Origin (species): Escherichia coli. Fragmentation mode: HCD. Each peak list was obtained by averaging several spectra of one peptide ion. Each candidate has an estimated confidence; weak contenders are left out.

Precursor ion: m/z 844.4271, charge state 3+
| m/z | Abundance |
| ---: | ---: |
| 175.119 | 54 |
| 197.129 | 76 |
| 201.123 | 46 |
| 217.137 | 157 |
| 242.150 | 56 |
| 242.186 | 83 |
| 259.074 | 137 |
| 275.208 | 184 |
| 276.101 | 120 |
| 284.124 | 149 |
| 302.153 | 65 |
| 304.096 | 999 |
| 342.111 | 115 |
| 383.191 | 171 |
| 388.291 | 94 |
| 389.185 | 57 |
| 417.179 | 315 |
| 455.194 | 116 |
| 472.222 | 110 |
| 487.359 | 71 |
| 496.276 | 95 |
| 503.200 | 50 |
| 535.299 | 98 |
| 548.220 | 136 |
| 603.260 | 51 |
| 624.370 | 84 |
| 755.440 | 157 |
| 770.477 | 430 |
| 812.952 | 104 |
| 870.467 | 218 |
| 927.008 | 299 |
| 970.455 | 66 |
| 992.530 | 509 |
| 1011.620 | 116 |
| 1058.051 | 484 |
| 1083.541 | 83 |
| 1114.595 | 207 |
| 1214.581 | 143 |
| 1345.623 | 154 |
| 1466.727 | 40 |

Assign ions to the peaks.
int. LQ 242.150; int. IK 242.186; y2+ 275.208; a3+ 276.101; int. PGE 284.124; int. GML 302.153; b3+ 304.096; int. PGEV 383.191; y3+ 388.291; a4+ 389.185; b4+ 417.179; y4+ 487.359; int. PGEVI 496.276; b5+ 548.220; int. PGEVIK 624.370; y13++ 755.440; y7+ 770.477; y14++ 812.952; y15++ 870.467; y16++ 927.008; y17++ 992.530; y9+ 1011.620; y18++ 1058.051; y19++ 1114.595

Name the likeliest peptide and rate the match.
DGMLMMIDDNRIDLQPGEVIKK
Assignment confidence: 99%

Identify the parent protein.
Sulfate adenylyltransferase subunit 2 (cysD, P21156), residues 220 to 241.

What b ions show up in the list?
b3, b4 and b5.

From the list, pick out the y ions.
y2, y3, y4, y7, y9, y13, y14, y15, y16, y17, y18 and y19.

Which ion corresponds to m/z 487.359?
What appears at m/z 487.359 is y4+, namely the last 4 residues (VIKK), charge 1+.